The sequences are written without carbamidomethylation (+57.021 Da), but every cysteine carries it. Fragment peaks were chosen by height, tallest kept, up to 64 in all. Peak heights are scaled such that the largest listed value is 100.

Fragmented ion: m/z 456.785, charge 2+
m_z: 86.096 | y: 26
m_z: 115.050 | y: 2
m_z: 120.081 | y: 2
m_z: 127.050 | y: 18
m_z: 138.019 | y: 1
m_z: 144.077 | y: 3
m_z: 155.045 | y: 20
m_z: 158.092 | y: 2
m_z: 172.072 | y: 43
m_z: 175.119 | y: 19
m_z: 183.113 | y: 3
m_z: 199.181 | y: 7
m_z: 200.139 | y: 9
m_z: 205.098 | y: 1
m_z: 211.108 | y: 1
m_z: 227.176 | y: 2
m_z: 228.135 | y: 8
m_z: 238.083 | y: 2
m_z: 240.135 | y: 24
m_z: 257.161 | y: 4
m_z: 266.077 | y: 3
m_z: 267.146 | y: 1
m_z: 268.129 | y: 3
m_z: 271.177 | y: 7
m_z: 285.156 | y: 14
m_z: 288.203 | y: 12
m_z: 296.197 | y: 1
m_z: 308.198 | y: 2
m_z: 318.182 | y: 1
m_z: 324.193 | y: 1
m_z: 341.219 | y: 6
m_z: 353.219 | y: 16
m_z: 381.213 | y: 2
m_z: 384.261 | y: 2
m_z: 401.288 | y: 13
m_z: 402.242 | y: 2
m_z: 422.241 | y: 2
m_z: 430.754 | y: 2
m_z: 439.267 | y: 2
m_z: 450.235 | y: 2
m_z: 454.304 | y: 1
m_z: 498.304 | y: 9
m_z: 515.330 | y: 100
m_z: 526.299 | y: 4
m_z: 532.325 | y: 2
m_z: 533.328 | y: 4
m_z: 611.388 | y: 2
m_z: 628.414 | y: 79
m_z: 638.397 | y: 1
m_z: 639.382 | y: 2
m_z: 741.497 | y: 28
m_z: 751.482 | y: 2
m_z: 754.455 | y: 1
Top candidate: GNLLNILR [99%]
PTMs: none; Chemical formula: C40H73N13O11; Calculated monoisotopic mass: 911.5553 Da; Matched intensity: 80%; Source protein: Mitochondrial adenine nucleotide transporter BTL3 (KIW84_054018, A0A9D4WUH5); Taxon: Pisum sativum; Observed mass: 911.555 Da; Residues the ladder does not order: G1-N2
Peak identities:
- 515.330: y4
- 628.414: y5
- 172.072: b2
- 741.497: y6
- 86.096: L/I immonium
- 155.045: b2-NH3
- 175.119: y1
- 285.156: b3
- 401.288: y3
- 288.203: y2
- 200.139: internal-NL-CO
- 498.304: y4-NH3
- 228.135: internal-NL
- 199.181: internal-LL-CO
- 271.177: y2-NH3
- 341.219: internal-NLL
- 257.161: a3
- 144.077: a2
- 268.129: b3-NH3
- 611.388: y5-NH3
- 227.176: internal-LL
- 158.092: y1-NH3
- 384.261: y3-NH3
- 381.213: b4-NH3
- 454.304: internal-LLNI
- 267.146: b3-H2O

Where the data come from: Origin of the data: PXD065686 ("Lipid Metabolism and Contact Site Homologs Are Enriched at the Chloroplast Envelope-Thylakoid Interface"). Sample species: Lathyrus oleraceus. Sample conditions: material: chloroplast membrane fraction; extract: sucrose gradient membrane fraction, in-gel tryptic digest. enzyme=trypsin. Measured on Orbitrap Eclipse.